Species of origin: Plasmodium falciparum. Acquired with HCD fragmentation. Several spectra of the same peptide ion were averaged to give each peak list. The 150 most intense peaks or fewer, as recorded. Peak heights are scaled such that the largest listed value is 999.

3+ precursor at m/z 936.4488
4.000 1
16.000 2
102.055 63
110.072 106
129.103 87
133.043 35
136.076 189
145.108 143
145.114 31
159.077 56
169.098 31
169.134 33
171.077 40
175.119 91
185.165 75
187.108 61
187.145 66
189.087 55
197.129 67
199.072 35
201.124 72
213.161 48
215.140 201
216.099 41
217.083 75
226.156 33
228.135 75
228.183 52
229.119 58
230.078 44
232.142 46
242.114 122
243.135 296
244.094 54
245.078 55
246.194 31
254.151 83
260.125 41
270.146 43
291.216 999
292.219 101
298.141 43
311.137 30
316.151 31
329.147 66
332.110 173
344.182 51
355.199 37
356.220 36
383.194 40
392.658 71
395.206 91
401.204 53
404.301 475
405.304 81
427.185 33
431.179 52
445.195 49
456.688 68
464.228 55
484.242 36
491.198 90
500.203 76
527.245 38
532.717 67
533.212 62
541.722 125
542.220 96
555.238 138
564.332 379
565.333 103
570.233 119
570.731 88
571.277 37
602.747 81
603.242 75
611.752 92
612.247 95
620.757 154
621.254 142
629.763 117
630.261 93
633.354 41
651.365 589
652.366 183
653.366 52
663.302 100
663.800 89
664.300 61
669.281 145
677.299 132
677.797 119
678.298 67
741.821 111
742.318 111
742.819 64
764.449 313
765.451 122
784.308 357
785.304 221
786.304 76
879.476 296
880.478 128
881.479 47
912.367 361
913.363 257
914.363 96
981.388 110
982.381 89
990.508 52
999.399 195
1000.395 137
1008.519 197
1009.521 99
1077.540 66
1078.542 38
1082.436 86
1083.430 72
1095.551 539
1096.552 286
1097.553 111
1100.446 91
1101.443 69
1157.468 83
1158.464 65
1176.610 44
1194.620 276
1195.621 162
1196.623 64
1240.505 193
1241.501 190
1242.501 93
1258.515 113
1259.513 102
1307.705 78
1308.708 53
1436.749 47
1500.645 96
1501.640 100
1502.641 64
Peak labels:
291.216 y1 +K(+144.10)
404.301 y2 +L
564.332 y3 +C(+57.02)
651.365 y4 +S
764.449 y5 +L
879.476 y6 +D
1008.519 y7 +E
1095.551 y8 +S
1194.620 y9 +V
1307.705 y10 +I
1436.749 y11 +E
232.142 b1 +(+144.10)-S
395.206 b2 +Y
555.238 b3 +C(+57.02)
669.281 b4 +N
784.308 b5 +D
912.367 b6 +Q
999.399 b7 +S
1100.446 b8 +T
1157.468 b9 +G
1258.515 b10 +T
1500.645 b12 +LE
633.354 y4-18
990.508 y7-18
1077.540 y8-18
1176.610 y9-18
981.388 b7-18
1082.436 b8-18
1240.505 b10-18
527.245 a3
159.077 internal TG
169.098 internal VS-18
171.077 internal ST-18
185.165 internal IV-28
187.108 internal VS
187.145 internal TL-28
189.087 internal ST
197.129 internal TL-18
199.072 internal SE-18
201.124 internal LS
213.161 internal IV
215.140 internal TL
216.099 internal QS
217.083 internal SE
229.119 internal DL
230.078 internal ND
242.114 internal TGT-18
243.135 internal LE
244.094 internal DQ
245.078 internal ED
260.125 internal TGT
298.141 internal VSE-18
316.151 internal VSE
332.110 internal SED
344.182 internal TLE
356.220 internal LEI
401.204 internal GTLE
431.179 internal VSED
445.195 internal SEDL
102.055 immonium E
133.043 immonium C(cam)
136.076 immonium Y
145.108 whole tag
292.219 y1 M+1
405.304 y2 M+1
565.333 y3 M+1
652.366 y4 M+1
653.366 y4 M+2
765.451 y5 M+1
785.304 b5 M+1
786.304 b5 M+2
880.478 y6 M+1
881.479 y6 M+2
913.363 b6 M+1
914.363 b6 M+2
982.381 b7-18 M+1
1000.395 b7 M+1
1009.521 y7 M+1
1078.542 y8-18 M+1
1083.430 b8-18 M+1
1096.552 y8 M+1
1097.553 y8 M+2
1101.443 b8 M+1
1158.464 b9 M+1
1195.621 y9 M+1
1196.623 y9 M+2
1241.501 b10-18 M+1
1242.501 b10-18 M+2
1259.513 b10 M+1
1308.708 y10 M+1
1501.640 b12 M+1
1502.641 b12 M+2
Suggested sequence: (+144.10)-SYC(+57.02)NDQSTGTLEIVSEDLSC(+57.02)LK(+144.10), probability 0.99
Formula: C111[13C]6H191N29[15N]2O44S2; Calculated monoisotopic mass: 2806.3245 Da; Backbone bonds with an ion: 21 of 21; Stretches of unproven order: none